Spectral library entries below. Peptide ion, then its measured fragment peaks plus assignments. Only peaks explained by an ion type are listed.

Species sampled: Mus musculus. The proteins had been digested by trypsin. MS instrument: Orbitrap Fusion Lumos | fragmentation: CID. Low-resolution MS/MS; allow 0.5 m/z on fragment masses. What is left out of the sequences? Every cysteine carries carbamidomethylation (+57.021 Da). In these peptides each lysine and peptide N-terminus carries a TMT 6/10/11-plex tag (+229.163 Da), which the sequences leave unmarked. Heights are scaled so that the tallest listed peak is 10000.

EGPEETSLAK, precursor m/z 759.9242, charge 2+
1160.6 10000 = y9
1143.5 5391 = b9
748.5 5259 = y5
642.3 5103 = b4
359.1 4946 = b1
1103.6 4932 = y8
751.0 4658 = precursor-H2O(2+)
447.2 3894 = y2
877.5 3728 = y6
376.2 3694 = y1
1161.5 3538 = y9 M+1
647.4 3511 = y4
1072.5 3403 = b8
416.1 3115 = b2
771.4 2778 = b5
959.5 2148 = b7
331.1 2126 = a1
872.4 2035 = b6
560.4 1754 = y3
743.4 1749 = a5
878.5 1606 = y6 M+1
1054.5 1533 = b8-H2O
859.4 1111 = y6-H2O
749.3 1063 = y5 M+1
1144.5 1057 = b9 M+1
614.2 1005 = a4
941.4 897 = b7-H2O
1104.5 781 = y8 M+1
1142.6 728 = y9-H2O
513.2 663 = b3
1044.5 660 = a8
1006.5 630 = y7
1073.4 601 = b8 M+1
643.3 588 = b4 M+1
854.4 573 = b6-H2O
648.4 545 = y4 M+1
417.2 475 = b2 M+1
873.2 458 = b6 M+1
360.1 421 = b1 M+1
Est. probability: 99%

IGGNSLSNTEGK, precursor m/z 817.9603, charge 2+
809.1 10000 = precursor-H2O(2+)
1292.6 8403 = y11
1202.6 8037 = b10
864.4 6117 = y6
433.3 5423 = y2
771.4 4930 = b6
658.3 3375 = b5
416.3 3102 = y2-NH3
754.4 2760 = b6-NH3
663.2 2733 = y4
760.4 2371 = y5-NH3
1064.5 2273 = y8
977.5 2269 = y7
772.6 2260 = b6 M+1
1073.6 2199 = b9
1235.5 1999 = y10
562.3 1715 = y3
Est. probability: 99%